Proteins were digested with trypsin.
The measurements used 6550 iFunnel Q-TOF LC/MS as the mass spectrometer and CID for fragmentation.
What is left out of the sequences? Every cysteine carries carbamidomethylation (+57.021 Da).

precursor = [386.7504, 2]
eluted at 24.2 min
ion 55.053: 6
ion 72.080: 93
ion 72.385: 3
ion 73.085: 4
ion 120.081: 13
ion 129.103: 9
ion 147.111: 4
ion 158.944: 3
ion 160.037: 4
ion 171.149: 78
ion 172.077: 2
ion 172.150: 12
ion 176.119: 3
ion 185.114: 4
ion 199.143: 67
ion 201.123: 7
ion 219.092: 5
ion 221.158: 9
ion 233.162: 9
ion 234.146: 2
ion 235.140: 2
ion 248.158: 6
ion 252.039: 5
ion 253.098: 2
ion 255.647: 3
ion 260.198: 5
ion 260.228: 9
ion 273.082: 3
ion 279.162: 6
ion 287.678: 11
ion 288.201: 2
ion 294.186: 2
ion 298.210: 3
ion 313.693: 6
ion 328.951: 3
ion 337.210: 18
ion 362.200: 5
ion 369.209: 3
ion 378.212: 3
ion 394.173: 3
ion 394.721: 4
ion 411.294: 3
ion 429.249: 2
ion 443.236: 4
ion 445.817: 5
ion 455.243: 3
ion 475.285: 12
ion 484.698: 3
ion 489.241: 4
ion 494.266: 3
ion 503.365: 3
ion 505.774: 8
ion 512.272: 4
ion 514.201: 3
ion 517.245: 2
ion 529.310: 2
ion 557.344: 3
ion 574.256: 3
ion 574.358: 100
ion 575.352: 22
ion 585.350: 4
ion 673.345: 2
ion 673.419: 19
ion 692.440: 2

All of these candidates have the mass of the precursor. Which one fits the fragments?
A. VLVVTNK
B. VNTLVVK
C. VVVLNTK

C, that is, VVVLNTK. The number of matched b and y ions is 5 for A, 3 for B and 11 for C.

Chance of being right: 99%
Fragment matches:
  574.358 y5
  72.080 imm. V
  171.149 a2
  199.143 b2
  673.419 y6
  337.210 y6(2+)
  172.150 a2 13C
  475.285 y4
  287.678 y5(2+)
  129.103 y1-H2O
  279.162 y5-NH3(2+)
  248.158 y2
  362.200 y3
  73.085 imm. V 13C
  147.111 y1
  298.210 b3
  411.294 b4